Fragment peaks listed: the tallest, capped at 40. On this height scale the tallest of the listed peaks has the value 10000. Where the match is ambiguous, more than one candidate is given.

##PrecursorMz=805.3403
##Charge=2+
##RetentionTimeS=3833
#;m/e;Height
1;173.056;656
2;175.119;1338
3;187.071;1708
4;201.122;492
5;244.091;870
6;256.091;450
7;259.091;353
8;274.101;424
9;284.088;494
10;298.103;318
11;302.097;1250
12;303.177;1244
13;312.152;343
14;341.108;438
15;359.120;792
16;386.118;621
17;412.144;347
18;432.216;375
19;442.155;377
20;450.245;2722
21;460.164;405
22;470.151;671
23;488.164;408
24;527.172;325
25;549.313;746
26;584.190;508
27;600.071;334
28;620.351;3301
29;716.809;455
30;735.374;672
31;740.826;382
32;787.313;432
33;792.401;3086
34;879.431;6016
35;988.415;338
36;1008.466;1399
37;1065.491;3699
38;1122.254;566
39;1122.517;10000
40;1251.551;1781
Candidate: N(+0.98)GEGEGGESGDAVFQR
How sure: confident
Modified residues: deamidation on N1 | Elemental formula: C64H96N20O29 | Calculated monoisotopic mass: 1608.6652 Da | Backbone bonds with an ion: 14 of 15 | Protein match: Protein-tyrosine sulfotransferase (CHLRE_09g390350v5, A0A2K3DDK1) | Taxon: Chlamydomonas reinhardtii | Measured neutral mass: 1608.666 Da | Residues whose order the peaks leave open: N1-G2
What each peak is: 173.056 is b2 | 175.119 is y1 | 187.071 is internal GE | 244.091 is internal GEG | 274.101 is a3 | 284.088 is b3-H2O | 302.097 is b3 | 303.177 is y2 | 341.108 is b4-H2O | 359.120 is b4 | 450.245 is y3 | 460.164 is a5 | 470.151 is b5-H2O | 488.164 is b5 | 527.172 is b6-H2O | 549.313 is y4 | 584.190 is b7-H2O | 620.351 is y5 | 735.374 is y6 | 792.401 is y7 | 879.431 is y8 | 1008.466 is y9 | 1065.491 is y10 | 1122.517 is y11 | 1251.551 is y12

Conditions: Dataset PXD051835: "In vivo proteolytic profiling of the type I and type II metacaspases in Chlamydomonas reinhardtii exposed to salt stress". Species sampled: Chlamydomonas reinhardtii. The enzyme used for digestion was trypsin. These spectra were measured on Q Exactive HF.